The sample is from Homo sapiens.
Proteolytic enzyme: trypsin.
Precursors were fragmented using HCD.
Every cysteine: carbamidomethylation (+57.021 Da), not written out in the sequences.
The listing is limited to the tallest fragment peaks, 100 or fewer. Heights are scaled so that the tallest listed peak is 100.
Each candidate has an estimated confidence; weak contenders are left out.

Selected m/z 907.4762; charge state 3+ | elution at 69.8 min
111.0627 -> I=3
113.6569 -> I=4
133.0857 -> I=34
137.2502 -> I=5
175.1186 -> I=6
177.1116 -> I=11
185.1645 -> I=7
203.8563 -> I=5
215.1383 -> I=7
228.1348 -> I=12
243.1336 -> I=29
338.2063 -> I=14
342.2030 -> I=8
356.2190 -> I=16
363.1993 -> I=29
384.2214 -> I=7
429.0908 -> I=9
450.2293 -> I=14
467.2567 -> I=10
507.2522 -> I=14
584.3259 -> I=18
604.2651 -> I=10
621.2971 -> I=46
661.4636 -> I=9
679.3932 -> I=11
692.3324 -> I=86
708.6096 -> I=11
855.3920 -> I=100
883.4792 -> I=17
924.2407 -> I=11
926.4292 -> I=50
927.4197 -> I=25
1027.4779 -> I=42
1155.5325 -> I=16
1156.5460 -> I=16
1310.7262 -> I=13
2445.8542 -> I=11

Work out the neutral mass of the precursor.
With 1.00728 as the proton mass, (m/z − 1.00728) × 3 = 2719.407 Da.

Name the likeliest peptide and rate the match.
1. ELLVEIGESLNIGVVQTAYANGSSTR, 0.99

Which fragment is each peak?
y(1) at 175.1186 | a(2) at 215.1383 | internal-LN at 228.1348 | b(2) at 243.1336 | b(3)-18 at 338.2063 | internal-LVE at 342.2030 | b(3) at 356.2190 | y(3) at 363.1993 | internal-NIGV at 384.2214 | y(4) at 450.2293 | y(5) at 507.2522 | b(5) at 584.3259 | y(6)-17 at 604.2651 | y(6) at 621.2971 | b(6)-18 at 679.3932 | y(7) at 692.3324 | y(8) at 855.3920 | b(8) at 883.4792 | y(9) at 926.4292 | y(10) at 1027.4779 | y(11) at 1155.5325 | y(11) 13C at 1156.5460 | b(12) at 1310.7262

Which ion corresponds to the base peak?
Assignment for m/z 855.3920: y(8), i.e. the last 8 residues (YANGSSTR), charge 1+.

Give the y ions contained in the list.
y1, y3, y4, y5, y6, y7, y8, y9, y10 and y11.

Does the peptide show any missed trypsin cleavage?
There are none.